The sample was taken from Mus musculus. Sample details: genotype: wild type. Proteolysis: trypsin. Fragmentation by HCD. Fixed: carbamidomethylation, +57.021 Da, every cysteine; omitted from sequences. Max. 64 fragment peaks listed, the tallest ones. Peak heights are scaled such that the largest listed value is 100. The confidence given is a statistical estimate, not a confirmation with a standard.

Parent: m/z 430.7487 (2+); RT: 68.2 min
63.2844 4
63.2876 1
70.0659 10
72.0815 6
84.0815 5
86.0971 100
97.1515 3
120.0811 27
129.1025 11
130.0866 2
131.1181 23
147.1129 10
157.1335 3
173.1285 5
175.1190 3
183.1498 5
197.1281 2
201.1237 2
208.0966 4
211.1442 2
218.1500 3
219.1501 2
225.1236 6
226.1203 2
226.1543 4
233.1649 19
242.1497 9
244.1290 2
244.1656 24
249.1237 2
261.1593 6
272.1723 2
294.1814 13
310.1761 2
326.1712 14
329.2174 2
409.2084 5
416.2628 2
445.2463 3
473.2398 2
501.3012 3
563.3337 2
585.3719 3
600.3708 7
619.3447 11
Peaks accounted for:
147.1129 → y1
294.1814 → y2
409.2084 → y3
619.3447 → y5
310.1761 → y5^2
242.1497 → b2
129.1025 → y1-18
130.0866 → y1-17
225.1236 → b2-17
183.1498 → internal-PL-28
211.1442 → internal-PL
226.1203 → internal-QP
326.1712 → internal-PLD
473.2398 → internal-PLDF
70.0659 → immonium P
84.0815 → immonium K-17
86.0971 → immonium L/I
120.0811 → immonium F
Ranking:
- LQPLDFK [98%]
PTMs: none
Error: +2.9 ppm
Bonds covered: 4 of 6
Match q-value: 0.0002
Order not shown by the fragments: L1-Q2, P3-L4